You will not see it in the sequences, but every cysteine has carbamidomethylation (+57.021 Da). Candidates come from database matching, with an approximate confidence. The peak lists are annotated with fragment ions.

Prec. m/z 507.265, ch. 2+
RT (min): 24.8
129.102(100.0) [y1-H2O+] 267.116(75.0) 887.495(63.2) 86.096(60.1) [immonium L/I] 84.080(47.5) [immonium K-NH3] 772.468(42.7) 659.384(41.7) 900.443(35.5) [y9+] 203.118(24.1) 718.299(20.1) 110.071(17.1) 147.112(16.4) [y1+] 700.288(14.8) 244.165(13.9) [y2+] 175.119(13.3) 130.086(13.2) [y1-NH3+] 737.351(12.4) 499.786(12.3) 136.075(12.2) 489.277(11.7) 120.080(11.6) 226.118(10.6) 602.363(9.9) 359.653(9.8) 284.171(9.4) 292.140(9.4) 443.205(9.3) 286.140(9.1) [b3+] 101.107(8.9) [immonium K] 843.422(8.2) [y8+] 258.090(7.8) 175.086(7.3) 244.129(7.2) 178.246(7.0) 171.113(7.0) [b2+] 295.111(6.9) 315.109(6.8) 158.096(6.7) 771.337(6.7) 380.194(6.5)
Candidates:
1) IGDANVEAPK | confident, 99%
Calculated mass: 1012.5189 Da; Share of listed intensity explained: 39%; Cleavages seen: 5 of 9; Measured neutral mass: 1012.515 Da; Order taken from the database: A4-A8

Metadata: The material is from Prevotella intermedia ATCC 25611 = DSM 20706. Proteolysis was carried out with trypsin. Instrument: Orbitrap Fusion Lumos.